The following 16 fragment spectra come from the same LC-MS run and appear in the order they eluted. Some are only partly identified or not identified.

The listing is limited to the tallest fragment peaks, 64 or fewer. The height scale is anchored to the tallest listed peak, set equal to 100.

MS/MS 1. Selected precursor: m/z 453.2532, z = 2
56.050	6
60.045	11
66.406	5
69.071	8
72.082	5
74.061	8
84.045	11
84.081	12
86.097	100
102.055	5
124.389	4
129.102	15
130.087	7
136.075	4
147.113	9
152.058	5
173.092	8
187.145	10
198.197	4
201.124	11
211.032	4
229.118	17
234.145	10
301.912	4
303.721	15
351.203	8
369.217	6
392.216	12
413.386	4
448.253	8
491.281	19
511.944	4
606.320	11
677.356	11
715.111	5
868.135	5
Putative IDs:
#1 EATIVASSK [0.65]
Fragment annotation:
60.05: imm S
72.08: imm V
74.06: imm T
84.05: imm E-H2O
84.08: imm K-NH3
86.10: imm L/I
102.06: a1
129.10: y1-H2O
130.09: y1-NH3
147.11: y1
173.09: a2
234.15: y2
392.22: y4
491.28: y5

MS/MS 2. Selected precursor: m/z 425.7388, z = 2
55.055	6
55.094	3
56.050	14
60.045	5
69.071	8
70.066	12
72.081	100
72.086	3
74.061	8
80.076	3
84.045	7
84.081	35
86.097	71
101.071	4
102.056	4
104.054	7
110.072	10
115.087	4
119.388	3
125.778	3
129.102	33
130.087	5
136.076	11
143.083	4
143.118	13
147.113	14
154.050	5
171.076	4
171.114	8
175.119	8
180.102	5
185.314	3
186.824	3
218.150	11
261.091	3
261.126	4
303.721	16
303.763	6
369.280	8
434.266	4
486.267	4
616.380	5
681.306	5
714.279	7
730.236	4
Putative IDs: no peptide assigned

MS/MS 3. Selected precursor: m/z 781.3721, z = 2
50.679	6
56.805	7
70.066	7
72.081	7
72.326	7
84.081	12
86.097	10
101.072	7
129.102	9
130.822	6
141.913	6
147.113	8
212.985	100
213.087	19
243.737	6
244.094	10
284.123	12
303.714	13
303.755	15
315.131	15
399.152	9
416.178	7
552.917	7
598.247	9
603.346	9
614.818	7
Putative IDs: unidentified

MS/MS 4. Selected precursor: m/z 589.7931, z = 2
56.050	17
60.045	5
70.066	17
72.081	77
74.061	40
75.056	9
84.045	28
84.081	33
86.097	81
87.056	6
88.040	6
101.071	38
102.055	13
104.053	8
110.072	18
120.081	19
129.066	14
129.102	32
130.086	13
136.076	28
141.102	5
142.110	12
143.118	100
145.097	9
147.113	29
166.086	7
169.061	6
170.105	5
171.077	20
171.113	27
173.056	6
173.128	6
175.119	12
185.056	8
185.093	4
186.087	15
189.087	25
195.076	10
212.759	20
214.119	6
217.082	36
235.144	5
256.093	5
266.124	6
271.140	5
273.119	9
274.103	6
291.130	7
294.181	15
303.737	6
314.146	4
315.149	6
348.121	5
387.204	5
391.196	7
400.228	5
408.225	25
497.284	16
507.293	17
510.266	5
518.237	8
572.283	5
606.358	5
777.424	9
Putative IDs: no confident match

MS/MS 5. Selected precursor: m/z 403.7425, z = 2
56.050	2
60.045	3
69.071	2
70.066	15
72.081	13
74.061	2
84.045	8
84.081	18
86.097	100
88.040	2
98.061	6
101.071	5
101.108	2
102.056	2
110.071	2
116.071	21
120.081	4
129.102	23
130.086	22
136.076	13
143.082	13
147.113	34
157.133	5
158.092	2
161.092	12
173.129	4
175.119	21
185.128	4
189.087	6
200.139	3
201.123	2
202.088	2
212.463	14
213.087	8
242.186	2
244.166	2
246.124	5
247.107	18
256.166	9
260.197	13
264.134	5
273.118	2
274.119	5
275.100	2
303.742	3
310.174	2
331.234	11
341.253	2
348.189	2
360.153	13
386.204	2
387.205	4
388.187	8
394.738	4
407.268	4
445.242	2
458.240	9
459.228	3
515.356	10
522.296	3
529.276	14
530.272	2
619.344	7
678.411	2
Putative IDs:
#1 QYLAAIK [0.90]
Modified residues: none
Chemical formula: C38H63N9O10
Calculated mass: 805.4698 Da
Intensity explained: 62%
Fragment annotation:
84.05: imm Q-NH3
84.08: imm K-NH3
86.10: imm L/I
101.07: a1
101.11: imm K
129.10: y1-H2O
130.09: y1-NH3
136.08: imm Y
143.08: int(AA)
147.11: y1
157.13: int(LA-CO)
185.13: int(LA)
242.19: y2-H2O
256.17: int(LAA)
260.20: y2
264.13: a2
274.12: b2-H2O
275.10: b2-NH3
331.23: y3
348.19: int(YLA)
387.21: b3-H2O
388.19: b3-NH3
394.74: precursor-H2O++
458.24: b4-H2O
459.23: b4-NH3
515.36: y5
529.28: b5-H2O
678.41: y6

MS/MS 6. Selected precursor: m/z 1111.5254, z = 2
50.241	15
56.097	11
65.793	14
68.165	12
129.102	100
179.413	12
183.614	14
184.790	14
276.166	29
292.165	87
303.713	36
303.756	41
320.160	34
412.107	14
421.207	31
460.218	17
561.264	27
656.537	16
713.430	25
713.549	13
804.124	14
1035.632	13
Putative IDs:
#1 KAGQFDAMNM[+15.9949]AKTYLVM[+15.9949]DR [0.25]
#2 KAGQFDAM[+15.9949]NMAKTYLVM[+15.9949]DR [0.20]
#3 KAGQFDAM[+15.9949]NM[+15.9949]AKTYLVMDR [0.15]
Same sequence; the site is what is uncertain.
Fragment annotation (top candidate): -

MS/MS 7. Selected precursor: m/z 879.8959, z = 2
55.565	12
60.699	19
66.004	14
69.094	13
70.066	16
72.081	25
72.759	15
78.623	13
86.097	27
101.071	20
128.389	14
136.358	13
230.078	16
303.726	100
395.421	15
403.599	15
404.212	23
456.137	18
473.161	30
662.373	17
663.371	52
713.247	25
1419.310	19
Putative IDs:
#1 NDQDVQDFWQAHQK [0.60]
Fragment annotation:
72.08: imm V
101.07: imm Q
230.08: b2
456.14: b4-NH3
473.16: b4

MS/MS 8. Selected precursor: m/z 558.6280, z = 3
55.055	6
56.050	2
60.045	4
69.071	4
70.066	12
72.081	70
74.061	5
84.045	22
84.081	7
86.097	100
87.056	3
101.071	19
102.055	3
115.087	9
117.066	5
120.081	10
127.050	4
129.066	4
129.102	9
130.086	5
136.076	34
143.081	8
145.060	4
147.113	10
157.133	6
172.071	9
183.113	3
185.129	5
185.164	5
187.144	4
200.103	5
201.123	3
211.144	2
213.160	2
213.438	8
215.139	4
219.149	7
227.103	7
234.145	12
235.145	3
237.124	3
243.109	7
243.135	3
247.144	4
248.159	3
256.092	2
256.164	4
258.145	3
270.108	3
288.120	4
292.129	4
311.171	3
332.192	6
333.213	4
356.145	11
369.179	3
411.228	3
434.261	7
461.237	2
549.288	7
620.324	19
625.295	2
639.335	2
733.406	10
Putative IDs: unknown

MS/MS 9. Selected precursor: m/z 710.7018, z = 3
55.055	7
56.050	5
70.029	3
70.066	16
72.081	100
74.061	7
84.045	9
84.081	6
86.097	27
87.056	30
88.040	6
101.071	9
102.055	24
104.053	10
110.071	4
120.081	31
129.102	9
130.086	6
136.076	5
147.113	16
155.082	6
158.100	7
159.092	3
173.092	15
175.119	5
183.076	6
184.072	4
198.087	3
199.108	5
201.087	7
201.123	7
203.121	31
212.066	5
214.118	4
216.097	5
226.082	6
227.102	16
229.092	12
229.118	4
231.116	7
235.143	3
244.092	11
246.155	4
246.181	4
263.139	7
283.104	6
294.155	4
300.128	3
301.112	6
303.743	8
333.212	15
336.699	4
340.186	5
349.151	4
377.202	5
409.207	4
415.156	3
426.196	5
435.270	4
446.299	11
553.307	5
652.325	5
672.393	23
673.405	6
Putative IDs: unassigned

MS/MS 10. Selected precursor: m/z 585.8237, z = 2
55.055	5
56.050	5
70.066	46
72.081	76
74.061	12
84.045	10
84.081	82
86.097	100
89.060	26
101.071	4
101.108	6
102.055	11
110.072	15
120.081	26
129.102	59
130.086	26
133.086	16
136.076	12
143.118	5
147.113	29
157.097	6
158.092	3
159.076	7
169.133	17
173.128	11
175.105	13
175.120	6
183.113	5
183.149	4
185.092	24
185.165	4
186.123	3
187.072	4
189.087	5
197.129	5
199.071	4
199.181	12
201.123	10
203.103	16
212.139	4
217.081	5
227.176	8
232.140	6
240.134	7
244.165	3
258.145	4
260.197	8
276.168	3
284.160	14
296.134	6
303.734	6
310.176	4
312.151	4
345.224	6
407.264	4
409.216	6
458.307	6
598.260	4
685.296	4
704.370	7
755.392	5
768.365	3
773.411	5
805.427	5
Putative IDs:
#1 KEEYLTFLK [0.35]
Fragment annotation:
74.06: imm T
84.05: imm E-H2O
84.08: imm K-NH3
86.10: imm L/I
101.11: a1
102.06: imm E
120.08: imm F
129.10: y1-H2O
130.09: y1-NH3
136.08: imm Y
147.11: y1
240.13: b2-H2O
258.15: b2
260.20: y2
407.26: y3

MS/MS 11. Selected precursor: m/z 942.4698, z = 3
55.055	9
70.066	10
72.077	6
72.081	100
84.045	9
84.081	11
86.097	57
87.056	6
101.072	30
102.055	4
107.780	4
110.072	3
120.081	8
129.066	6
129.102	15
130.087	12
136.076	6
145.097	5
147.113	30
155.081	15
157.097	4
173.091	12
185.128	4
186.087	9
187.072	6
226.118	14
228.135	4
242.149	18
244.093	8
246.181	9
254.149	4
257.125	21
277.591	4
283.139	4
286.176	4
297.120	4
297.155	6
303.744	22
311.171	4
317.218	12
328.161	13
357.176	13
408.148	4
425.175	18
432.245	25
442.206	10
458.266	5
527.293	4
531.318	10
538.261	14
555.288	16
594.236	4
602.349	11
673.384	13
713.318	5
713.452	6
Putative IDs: not identified

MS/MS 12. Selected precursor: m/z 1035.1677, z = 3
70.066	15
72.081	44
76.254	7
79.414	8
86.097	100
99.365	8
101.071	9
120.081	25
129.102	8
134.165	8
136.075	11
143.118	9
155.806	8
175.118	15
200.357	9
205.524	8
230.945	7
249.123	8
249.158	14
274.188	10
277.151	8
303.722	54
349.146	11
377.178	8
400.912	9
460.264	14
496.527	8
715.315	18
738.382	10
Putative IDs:
#1 YIGQYIAEM[+15.9949]GGADALVFTAGIGENADWVR [0.45]
Fragment annotation:
72.08: imm V
86.10: imm L/I
101.07: imm Q
120.08: imm F
136.08: imm Y
175.12: y1
249.12: int(FT)
249.16: a2
274.19: y2
277.15: b2
349.15: int(GQY)
377.18: int(FTAG)
460.26: y3
738.38: b6

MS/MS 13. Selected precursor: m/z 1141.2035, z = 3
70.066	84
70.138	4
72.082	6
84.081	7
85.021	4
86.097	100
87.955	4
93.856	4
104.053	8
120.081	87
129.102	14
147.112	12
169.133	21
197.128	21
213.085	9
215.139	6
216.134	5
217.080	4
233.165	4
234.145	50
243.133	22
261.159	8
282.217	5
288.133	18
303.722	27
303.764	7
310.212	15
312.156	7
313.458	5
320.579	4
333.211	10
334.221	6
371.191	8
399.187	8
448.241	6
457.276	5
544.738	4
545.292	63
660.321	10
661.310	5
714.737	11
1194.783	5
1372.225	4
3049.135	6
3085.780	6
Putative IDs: no confident match

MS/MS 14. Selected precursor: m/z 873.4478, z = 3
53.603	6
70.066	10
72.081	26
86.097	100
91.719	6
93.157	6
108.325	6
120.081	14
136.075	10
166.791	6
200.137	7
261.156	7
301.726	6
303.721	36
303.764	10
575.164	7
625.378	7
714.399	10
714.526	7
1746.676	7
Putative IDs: no peptide assigned

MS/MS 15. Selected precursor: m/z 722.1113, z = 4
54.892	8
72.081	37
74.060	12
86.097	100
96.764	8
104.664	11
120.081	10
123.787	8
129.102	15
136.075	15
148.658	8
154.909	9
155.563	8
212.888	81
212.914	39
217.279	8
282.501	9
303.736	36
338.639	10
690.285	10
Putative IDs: none found

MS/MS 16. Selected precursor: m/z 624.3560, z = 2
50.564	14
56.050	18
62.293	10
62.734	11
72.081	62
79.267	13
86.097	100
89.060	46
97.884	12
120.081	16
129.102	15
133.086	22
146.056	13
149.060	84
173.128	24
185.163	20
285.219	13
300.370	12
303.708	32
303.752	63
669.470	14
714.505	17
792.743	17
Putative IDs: no reliable match

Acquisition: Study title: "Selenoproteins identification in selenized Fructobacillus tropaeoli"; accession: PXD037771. The sample is from Fructobacillus tropaeoli. Recorded for this sample: strain: CRL 2034; material: cell-free extract; medium: MRSf; time: 24 h growth; extract: size-exclusion chromatography selenium peak fraction, trypsin digest. For digestion, trypsin was used. The mass spectrometer used was Q Exactive HF, with HCD as the fragmentation method.